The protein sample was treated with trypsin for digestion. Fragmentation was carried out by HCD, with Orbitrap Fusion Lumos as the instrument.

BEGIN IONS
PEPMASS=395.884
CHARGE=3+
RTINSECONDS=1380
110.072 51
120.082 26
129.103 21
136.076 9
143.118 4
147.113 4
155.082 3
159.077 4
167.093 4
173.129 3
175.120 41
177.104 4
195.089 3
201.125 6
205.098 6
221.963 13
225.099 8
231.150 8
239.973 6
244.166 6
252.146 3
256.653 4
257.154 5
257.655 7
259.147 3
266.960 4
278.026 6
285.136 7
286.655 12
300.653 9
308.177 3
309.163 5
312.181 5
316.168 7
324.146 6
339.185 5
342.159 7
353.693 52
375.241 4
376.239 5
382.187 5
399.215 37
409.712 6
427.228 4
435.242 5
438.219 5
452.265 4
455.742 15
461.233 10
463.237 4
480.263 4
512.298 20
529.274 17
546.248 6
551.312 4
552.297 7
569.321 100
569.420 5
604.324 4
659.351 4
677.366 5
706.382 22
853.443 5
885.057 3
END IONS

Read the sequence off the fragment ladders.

The neutral mass is 1184.630 Da for the 3+ precursor at m/z 395.884.

y series | from C-terminus | start H2O + H+ (19.018):
y1 175.120: +156.102 = R
y2 312.181: +137.061 = H
y3 399.215: +87.034 = S
y4 512.298: +113.083 = L/I
y5 569.321: +57.023 = G
y6 706.382: +137.061 = H
y7 853.443: +147.061 = F
Between the last y ion and the whole peptide (MH+): 332.19 = a gap that this step does not resolve

These steps get as far as [332.19 Da]FHGLSHR, leaving the gaps open. Leu and Ile weigh the same, so both are written L.

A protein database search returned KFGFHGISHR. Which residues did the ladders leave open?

332.19 Da is KFG, whose residues add up to 332.185.
The whole peptide comes to 1184.620 Da, against 1184.630 measured.

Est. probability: 99%
Annotated peaks: {"110.072": "H immonium", "120.082": "F immonium", "167.093": "internal HG-CO", "173.129": "internal IS-CO", "175.120": "y(1)", "177.104": "internal FG-CO", "195.089": "internal HG", "201.125": "internal IS", "205.098": "internal FG", "225.099": "internal SH", "256.653": "y(4) 2+", "259.147": "b(2)-NH3", "285.136": "internal FH", "300.653": "b(5)-NH3 2+", "308.177": "internal HGI", "309.163": "b(5) 2+", "312.181": "y(2)", "316.168": "b(3)-NH3", "342.159": "internal GFH", "353.693": "y(6) 2+", "382.187": "y(3)-NH3", "399.215": "y(3)", "427.228": "y(7) 2+", "455.742": "y(8) 2+", "463.237": "b(4)-NH3", "480.263": "b(4)", "512.298": "y(4)", "529.274": "y(9) 2+", "551.312": "y(5)-H2O", "552.297": "y(5)-NH3", "569.321": "y(5)", "706.382": "y(6)", "853.443": "y(7)"}